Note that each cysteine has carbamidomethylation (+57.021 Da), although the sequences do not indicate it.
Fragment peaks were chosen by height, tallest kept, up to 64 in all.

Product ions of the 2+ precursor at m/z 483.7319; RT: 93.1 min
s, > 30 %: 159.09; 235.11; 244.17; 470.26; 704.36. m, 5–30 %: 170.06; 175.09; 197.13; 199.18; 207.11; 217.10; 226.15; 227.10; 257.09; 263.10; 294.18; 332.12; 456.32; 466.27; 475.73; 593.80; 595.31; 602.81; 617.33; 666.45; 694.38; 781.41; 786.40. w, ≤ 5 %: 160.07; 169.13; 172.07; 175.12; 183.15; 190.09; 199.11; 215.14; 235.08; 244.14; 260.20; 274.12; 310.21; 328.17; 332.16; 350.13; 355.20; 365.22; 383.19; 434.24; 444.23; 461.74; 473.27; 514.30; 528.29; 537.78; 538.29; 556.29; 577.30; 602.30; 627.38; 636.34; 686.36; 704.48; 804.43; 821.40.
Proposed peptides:
- DFSFPEPK - 98%
Monoisotopic mass: 965.4494 Da
Error: -0.2 ppm
Explained intensity: 48%
Cleavages seen: 4 of 7
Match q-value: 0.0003
From protein: Probable glycine dehydrogenase (decarboxylating) subunit 1 (gcvPA, O67193)
Residues: 38-45
Protein's organism: Aquifex aeolicus
Order not shown by the fragments: D1-F2, P5-E6, P7-K8
Identified fragments: {"244.17": "y2", "470.26": "y4", "617.33": "y5", "704.36": "y6", "263.10": "b2", "350.13": "b3", "226.15": "y2-H2O", "355.20": "y3-H2O", "686.36": "y6-H2O", "332.12": "b3-H2O", "235.11": "a2", "199.11": "internal PE-CO", "227.10": "internal PE", "332.16": "internal SFP"}

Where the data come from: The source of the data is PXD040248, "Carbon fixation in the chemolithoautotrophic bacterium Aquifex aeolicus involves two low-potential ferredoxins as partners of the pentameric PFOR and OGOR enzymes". This sample is of Aquifex aeolicus origin. Digestion protease: trypsin. The peptide ions were fragmented by HCD; the mass spectrometer was Q Exactive.